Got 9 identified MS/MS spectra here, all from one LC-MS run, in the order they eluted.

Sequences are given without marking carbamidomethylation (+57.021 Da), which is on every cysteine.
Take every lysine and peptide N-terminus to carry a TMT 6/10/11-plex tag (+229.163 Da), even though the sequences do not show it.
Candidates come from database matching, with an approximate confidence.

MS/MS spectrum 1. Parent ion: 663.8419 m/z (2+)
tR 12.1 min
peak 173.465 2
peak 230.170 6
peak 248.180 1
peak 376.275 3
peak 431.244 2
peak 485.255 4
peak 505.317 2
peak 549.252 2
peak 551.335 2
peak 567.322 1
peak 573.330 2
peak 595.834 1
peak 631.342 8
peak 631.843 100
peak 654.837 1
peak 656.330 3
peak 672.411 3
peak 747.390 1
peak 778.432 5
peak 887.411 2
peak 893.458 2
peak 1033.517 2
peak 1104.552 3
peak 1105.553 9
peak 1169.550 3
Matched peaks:
m/z 376.275: y1
m/z 505.317: y2
m/z 778.432: y4
m/z 893.458: y5
m/z 549.252: b3
m/z 485.255: b3-CH4SO
m/z 887.411: b6-CH4SO
m/z 631.843: prec-CH4SO 2+
m/z 654.837: prec-H2O 2+
m/z 230.170: cleaved tag
Hits:
1. GM(ox)DCIEK, 90%
Mods: oxidation on M2
Molecular formula: C49[13C]8H97N11[15N]2O18S2
Source protein: Mitochondrial intermembrane space import and assembly protein 40 (CTHT_0064920, G0SG38)
Order taken from the database: G1-M2, C4-I5

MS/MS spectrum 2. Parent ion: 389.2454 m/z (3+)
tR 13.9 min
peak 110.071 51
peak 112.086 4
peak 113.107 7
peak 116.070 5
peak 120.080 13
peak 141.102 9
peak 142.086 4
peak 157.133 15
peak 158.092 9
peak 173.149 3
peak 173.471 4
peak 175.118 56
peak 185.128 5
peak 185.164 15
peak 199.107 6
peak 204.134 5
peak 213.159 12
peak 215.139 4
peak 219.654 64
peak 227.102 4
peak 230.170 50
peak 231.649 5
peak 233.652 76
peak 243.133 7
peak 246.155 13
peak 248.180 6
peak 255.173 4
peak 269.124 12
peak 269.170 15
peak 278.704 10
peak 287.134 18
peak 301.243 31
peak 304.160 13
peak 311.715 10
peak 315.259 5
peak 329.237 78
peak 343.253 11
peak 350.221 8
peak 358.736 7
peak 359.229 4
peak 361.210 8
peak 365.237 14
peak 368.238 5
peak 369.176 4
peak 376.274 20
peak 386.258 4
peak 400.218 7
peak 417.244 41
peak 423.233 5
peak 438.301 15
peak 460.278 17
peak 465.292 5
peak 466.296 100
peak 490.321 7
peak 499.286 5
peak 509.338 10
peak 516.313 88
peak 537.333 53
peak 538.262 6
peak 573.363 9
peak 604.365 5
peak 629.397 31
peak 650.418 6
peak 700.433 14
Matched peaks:
m/z 175.118: y1
m/z 304.160: y2
m/z 417.244: y3
m/z 516.313: y4
m/z 629.397: y5
m/z 700.433: y6
m/z 329.237: b1
m/z 466.296: b2
m/z 233.652: b2 2+
m/z 537.333: b3
m/z 269.170: b3 2+
m/z 650.418: b4
m/z 158.092: y1-NH3
m/z 287.134: y2-NH3
m/z 400.218: y3-NH3
m/z 499.286: y4-NH3
m/z 301.243: a1
m/z 438.301: a2
m/z 509.338: a3
m/z 157.133: int(AI-CO)
m/z 185.128: int(AI)
m/z 185.164: int(IV-CO)
m/z 213.159: int(IV)
m/z 215.139: int(IE-CO)
m/z 243.133: int(IE)
m/z 110.071: immonium H
m/z 112.086: immonium R-NH3
m/z 230.170: cleaved tag
Hits:
1. VHAIVIER, 99%
Mods: only the fixed ones
Molecular formula: C50[13C]4H93N14[15N]O13
Source protein: Uncharacterized protein (CTHT_0019920, G0S371)
Order taken from the database: none

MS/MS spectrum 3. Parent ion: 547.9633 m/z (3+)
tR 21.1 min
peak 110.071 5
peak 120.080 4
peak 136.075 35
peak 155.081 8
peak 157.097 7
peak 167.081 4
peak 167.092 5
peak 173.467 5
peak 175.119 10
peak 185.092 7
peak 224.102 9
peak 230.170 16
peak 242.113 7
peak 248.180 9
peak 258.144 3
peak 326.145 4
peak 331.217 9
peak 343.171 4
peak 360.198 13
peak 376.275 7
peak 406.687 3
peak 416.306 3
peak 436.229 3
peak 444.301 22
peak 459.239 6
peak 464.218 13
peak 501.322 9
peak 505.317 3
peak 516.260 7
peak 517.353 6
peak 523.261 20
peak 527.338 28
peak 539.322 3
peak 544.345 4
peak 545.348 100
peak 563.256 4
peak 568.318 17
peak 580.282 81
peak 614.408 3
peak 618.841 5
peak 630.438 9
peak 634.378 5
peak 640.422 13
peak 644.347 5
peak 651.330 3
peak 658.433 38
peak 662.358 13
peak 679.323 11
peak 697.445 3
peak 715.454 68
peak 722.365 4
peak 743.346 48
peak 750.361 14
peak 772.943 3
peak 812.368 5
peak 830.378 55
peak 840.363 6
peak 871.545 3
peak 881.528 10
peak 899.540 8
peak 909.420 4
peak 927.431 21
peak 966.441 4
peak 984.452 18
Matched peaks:
m/z 175.119: y1
m/z 360.198: y3
m/z 523.261: y4
m/z 580.282: y5
m/z 743.346: y6
m/z 830.378: y7
m/z 927.431: y8
m/z 464.218: y8 2+
m/z 984.452: y9
m/z 331.217: b1
m/z 444.301: b2
m/z 545.348: b3
m/z 658.433: b4
m/z 715.454: b5
m/z 899.540: b7
m/z 343.171: y3-NH3
m/z 563.256: y5-NH3
m/z 812.368: y7-H2O
m/z 406.687: y7-H2O 2+
m/z 909.420: y8-H2O
m/z 966.441: y9-H2O
m/z 527.338: b3-H2O
m/z 640.422: b4-H2O
m/z 697.445: b5-H2O
m/z 881.528: b7-H2O
m/z 416.306: a2
m/z 517.353: a3
m/z 630.438: a4
m/z 871.545: a7
m/z 155.081: int(GP)
m/z 157.097: int(PS-CO)
m/z 167.081: int(PS-H2O)
m/z 185.092: int(PS)
m/z 224.102: int(GPS-H2O)
m/z 242.113: int(GPS)
m/z 136.075: immonium Y
m/z 230.170: cleaved tag
Hits:
1. TLTIGPSYGYGQR, 99%
Mods: only the fixed ones
Molecular formula: C71[13C]4H117N18[15N]O22
Source protein: peptidylprolyl isomerase (CTHT_0048110, G0SAX2)
Order taken from the database: G11-Q12

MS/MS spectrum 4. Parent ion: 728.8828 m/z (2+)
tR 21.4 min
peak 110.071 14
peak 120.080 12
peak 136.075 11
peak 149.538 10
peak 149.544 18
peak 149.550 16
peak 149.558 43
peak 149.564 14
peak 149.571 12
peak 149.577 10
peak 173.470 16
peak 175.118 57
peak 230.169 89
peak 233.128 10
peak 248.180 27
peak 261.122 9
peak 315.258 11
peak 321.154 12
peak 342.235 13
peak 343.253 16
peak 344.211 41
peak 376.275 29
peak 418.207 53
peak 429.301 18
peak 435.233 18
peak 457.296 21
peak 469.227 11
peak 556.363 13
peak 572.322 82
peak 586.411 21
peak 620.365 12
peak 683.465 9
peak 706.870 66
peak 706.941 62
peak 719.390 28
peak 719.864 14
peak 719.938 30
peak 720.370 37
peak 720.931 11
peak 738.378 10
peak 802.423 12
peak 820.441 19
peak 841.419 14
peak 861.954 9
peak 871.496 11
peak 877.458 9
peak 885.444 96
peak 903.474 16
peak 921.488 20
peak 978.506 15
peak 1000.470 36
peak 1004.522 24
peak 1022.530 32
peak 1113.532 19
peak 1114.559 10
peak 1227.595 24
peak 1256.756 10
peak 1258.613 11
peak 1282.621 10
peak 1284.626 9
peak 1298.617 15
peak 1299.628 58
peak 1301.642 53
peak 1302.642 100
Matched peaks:
m/z 175.118: y1
m/z 435.233: y3
m/z 738.378: y6
m/z 885.444: y7
m/z 1000.470: y8
m/z 344.211: b1
m/z 457.296: b2
m/z 572.322: b3
m/z 719.390: b4
m/z 820.441: b5
m/z 921.488: b6
m/z 1022.530: b7
m/z 321.154: y2-NH3
m/z 418.207: y3-NH3
m/z 802.423: b5-H2O
m/z 903.474: b6-H2O
m/z 1004.522: b7-H2O
m/z 429.301: a2
m/z 720.370: prec-NH3 2+
m/z 233.128: int(PY-CO)
m/z 261.122: int(PY)
m/z 120.080: immonium F
m/z 136.075: immonium Y
m/z 230.169: cleaved tag
Hits:
1. NIDFTTTPYR, 99%
Mods: only the fixed ones
Molecular formula: C63[13C]4H102N15[15N]O20
Source protein: alpha-1,2-Mannosidase (CTHT_0016550, G0S2A6)
Order taken from the database: P8-Y9

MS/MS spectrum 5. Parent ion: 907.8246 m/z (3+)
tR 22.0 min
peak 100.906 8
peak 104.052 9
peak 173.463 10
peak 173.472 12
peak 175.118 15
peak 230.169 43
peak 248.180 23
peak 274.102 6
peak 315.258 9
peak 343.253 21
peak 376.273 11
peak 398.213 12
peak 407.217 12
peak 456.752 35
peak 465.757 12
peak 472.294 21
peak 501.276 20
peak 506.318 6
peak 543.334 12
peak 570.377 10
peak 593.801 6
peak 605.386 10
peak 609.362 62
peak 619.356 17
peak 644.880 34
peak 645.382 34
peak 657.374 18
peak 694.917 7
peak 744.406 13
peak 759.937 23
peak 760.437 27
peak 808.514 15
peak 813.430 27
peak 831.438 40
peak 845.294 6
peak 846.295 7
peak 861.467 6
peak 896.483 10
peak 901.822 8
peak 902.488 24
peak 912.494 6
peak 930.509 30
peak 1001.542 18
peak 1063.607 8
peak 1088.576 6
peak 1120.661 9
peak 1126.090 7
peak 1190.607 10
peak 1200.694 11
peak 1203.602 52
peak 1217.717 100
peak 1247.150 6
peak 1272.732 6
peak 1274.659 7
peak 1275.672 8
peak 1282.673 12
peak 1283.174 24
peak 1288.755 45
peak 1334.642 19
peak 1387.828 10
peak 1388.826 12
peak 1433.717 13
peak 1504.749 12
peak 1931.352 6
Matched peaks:
m/z 175.118: y1
m/z 619.356: y5
m/z 1120.661: y8
m/z 1217.717: y9
m/z 609.362: y9 2+
m/z 1288.755: y10
m/z 644.880: y10 2+
m/z 1387.828: y11
m/z 759.937: y12 2+
m/z 896.483: y15 2+
m/z 343.253: b1
m/z 472.294: b2
m/z 543.334: b3
m/z 657.374: b4
m/z 744.406: b5
m/z 831.438: b6
m/z 930.509: b7
m/z 1001.542: b8
m/z 1088.576: b9
m/z 1203.602: b10
m/z 1334.642: b11
m/z 1433.717: b12
m/z 1504.749: b13
m/z 1200.694: y9-NH3
m/z 813.430: b6-H2O
m/z 912.494: b7-H2O
m/z 315.258: a1
m/z 901.822: prec-H2O 3+
m/z 274.102: int(ASD)
m/z 104.052: immonium M
m/z 230.169: cleaved tag
m/z 645.382: y10 2+ 13C
m/z 760.437: y12 2+ 13C
m/z 1388.826: y11 13C
Hits:
1. LEANSSVASDMVAPGSKPIYAR, 99%
Mods: only the fixed ones
Molecular formula: C113[13C]8H199N29[15N]2O37S
Source protein: Folylpolyglutamate synthase (CTHT_0073840, G0SHY7)
Order taken from the database: G15-K17, P18-A21

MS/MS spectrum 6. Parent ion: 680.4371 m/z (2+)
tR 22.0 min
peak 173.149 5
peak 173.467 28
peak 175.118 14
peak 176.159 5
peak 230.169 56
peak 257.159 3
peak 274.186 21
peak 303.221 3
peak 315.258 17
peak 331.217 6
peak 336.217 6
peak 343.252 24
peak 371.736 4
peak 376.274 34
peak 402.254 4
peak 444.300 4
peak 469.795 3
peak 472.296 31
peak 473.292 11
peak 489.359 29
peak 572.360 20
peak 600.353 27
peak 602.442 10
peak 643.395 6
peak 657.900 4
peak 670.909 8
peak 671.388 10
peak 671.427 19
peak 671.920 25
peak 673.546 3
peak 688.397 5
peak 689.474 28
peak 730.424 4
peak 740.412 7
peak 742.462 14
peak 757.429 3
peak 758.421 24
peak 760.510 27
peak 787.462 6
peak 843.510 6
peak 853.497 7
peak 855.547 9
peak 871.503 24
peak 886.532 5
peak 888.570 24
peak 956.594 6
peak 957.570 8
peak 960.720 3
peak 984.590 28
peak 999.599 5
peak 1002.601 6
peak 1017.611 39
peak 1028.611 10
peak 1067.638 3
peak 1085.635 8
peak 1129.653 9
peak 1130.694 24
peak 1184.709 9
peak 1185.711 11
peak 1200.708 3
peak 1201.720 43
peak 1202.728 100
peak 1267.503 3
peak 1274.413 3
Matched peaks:
m/z 376.274: y1
m/z 489.359: y2
m/z 602.442: y3
m/z 689.474: y4
m/z 760.510: y5
m/z 888.570: y6
m/z 1017.611: y7
m/z 343.252: b1
m/z 472.296: b2
m/z 600.353: b3
m/z 671.388: b4
m/z 758.421: b5
m/z 871.503: b6
m/z 984.590: b7
m/z 999.599: y7-H2O
m/z 740.412: b5-H2O
m/z 853.497: b6-H2O
m/z 315.258: a1
m/z 444.300: a2
m/z 572.360: a3
m/z 643.395: a4
m/z 730.424: a5
m/z 843.510: a6
m/z 671.427: prec-H2O 2+
m/z 671.920: prec-NH3 2+
m/z 230.169: cleaved tag
Hits:
1. LEQASILK, 90%
Mods: only the fixed ones
Molecular formula: C56[13C]8H112N12[15N]2O17
Source protein: Proliferating cell nuclear antigen (CTHT_0061010, G0SF70)
Order taken from the database: none
Another precursor seems to contribute: TAAVVAITEVR (2+, m/z 679.91): y1 175.118, y2 274.186, b2 402.254, b3 473.292, y6 688.397, b6 742.462, y7 787.462, b7 855.547, y8 886.532, b8 956.594, y9 957.570, y10 1028.611, b9 1085.635, b10 1184.709

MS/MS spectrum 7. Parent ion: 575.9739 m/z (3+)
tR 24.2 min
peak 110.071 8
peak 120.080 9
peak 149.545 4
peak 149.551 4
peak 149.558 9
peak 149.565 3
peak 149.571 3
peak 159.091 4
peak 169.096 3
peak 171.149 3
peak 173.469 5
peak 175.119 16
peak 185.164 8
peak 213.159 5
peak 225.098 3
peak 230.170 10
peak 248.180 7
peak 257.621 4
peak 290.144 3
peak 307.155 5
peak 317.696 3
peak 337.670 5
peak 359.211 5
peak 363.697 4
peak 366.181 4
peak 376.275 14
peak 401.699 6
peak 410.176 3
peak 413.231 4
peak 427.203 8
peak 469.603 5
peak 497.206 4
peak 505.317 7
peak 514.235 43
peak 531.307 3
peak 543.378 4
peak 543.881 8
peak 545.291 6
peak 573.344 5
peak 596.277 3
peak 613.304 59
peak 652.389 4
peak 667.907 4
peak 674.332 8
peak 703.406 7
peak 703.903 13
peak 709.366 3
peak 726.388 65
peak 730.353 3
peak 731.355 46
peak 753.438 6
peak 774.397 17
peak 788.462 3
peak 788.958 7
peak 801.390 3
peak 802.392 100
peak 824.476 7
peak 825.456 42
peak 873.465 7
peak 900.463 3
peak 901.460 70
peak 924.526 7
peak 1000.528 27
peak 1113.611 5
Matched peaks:
m/z 175.119: y1
m/z 290.144: y2
m/z 427.203: y3
m/z 514.235: y4
m/z 257.621: y4 2+
m/z 613.304: y5
m/z 307.155: y5 2+
m/z 726.388: y6
m/z 363.697: y6 2+
m/z 825.456: y7
m/z 413.231: y7 2+
m/z 924.526: y8
m/z 359.211: b1
m/z 545.291: b2
m/z 674.332: b3
m/z 731.355: b4
m/z 802.392: b5
m/z 901.460: b6
m/z 1000.528: b7
m/z 1113.611: b8
m/z 410.176: y3-NH3
m/z 497.206: y4-NH3
m/z 596.277: y5-NH3
m/z 709.366: y6-NH3
m/z 774.397: a5
m/z 873.465: a6
m/z 185.164: int(VL-CO)
m/z 213.159: int(VL)
m/z 225.098: int(SH)
m/z 110.071: immonium H
m/z 159.091: immonium W
m/z 230.170: cleaved tag
Hits:
1. EWEGAVVLVSHDR, 99%
Mods: only the fixed ones
Molecular formula: C74[13C]4H121N20[15N]O23
Source protein: Putative transporter protein (CTHT_0038510, G0S8L5)
Order taken from the database: none

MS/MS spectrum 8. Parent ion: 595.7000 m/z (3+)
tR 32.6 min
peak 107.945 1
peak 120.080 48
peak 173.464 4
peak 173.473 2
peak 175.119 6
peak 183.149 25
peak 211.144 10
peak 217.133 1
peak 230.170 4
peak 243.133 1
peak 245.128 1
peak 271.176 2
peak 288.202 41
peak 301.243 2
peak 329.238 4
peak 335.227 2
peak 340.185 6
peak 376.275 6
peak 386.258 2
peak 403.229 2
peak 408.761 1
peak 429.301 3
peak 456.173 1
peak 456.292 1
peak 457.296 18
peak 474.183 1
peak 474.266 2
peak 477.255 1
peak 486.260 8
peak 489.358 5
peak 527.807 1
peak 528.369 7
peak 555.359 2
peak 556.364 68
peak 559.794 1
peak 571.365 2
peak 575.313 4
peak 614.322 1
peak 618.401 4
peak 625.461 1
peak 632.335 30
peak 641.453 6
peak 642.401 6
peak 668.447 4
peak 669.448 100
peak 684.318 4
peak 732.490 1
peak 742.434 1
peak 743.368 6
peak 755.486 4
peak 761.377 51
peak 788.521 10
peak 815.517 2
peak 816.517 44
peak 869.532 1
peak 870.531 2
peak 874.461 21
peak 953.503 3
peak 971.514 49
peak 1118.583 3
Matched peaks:
m/z 376.275: y1
m/z 489.358: y2
m/z 618.401: y3
m/z 329.238: b1
m/z 571.365: b3
m/z 642.401: b4
m/z 755.486: b5
m/z 869.532: b6
m/z 301.243: a1
m/z 230.170: cleaved tag
Hits:
1. VLEAINQGLELK, 90%
Mods: only the fixed ones
Molecular formula: C75[13C]8H143N17[15N]2O23
Source protein: Uncharacterized protein (CTHT_0054260, G0SBP0)
Order taken from the database: L2-E3, Q7-L9

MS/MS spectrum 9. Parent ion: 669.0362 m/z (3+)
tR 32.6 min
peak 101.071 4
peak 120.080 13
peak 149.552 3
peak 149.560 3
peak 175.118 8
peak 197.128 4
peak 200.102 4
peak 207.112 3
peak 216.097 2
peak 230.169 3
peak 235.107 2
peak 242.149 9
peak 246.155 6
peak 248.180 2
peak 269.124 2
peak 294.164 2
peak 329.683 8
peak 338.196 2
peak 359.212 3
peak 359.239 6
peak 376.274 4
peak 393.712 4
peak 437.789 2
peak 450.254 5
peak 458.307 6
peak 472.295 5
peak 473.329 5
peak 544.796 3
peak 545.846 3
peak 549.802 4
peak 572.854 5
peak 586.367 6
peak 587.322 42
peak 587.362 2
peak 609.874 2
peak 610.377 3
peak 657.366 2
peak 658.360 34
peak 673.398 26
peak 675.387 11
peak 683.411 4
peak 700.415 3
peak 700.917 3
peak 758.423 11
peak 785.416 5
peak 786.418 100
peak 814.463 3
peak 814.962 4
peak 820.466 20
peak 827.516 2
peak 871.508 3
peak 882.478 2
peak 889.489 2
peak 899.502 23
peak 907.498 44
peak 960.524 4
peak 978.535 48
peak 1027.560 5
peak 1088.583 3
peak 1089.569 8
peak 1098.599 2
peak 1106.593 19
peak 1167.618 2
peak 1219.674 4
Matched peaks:
m/z 175.118: y1
m/z 246.155: y2
m/z 359.239: y3
m/z 458.307: y4
m/z 586.367: y5
m/z 673.398: y6
m/z 820.466: y7
m/z 907.498: y8
m/z 978.535: y9
m/z 1106.593: y10
m/z 1219.674: y11
m/z 359.212: b1
m/z 472.295: b2
m/z 587.322: b3
m/z 658.360: b4
m/z 786.418: b5
m/z 899.502: b6
m/z 1027.560: b7
m/z 1098.599: b8
m/z 889.489: y8-H2O
m/z 960.524: y9-H2O
m/z 1088.583: y10-H2O
m/z 1089.569: y10-NH3
m/z 544.796: y10-H2O 2+
m/z 882.478: b6-NH3
m/z 1167.618: b9-H2O
m/z 758.423: a5
m/z 871.508: a6
m/z 200.102: int(AQ)
m/z 207.112: int(SF-CO)
m/z 216.097: int(SQ)
m/z 235.107: int(SF)
m/z 242.149: int(QL)
m/z 101.071: immonium Q
m/z 120.080: immonium F
m/z 230.169: cleaved tag
Hits:
1. ELDAQLQASFSQVLAR, 99%
Mods: only the fixed ones
Molecular formula: C85[13C]4H146N23[15N]O28
Source protein: NIPSNAP domain-containing protein (CTHT_0010700, G0S0N9)
Order taken from the database: none

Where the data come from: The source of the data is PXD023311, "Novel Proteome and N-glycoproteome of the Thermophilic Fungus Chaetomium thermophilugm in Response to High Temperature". Sample species: Thermochaetoides thermophila. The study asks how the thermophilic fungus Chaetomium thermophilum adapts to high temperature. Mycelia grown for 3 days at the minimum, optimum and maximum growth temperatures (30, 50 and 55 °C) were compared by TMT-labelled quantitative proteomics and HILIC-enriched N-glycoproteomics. Conditions of this sample: strain: CGMCC 3.17990; material: mycelium; medium: CCM medium; time: 3 days growth; temperature: 30, 50 and 55 °C mixed in one TMT set; fraction: 11. The protein sample was treated with trypsin for digestion. Run on Q Exactive Plus, fragmented with HCD.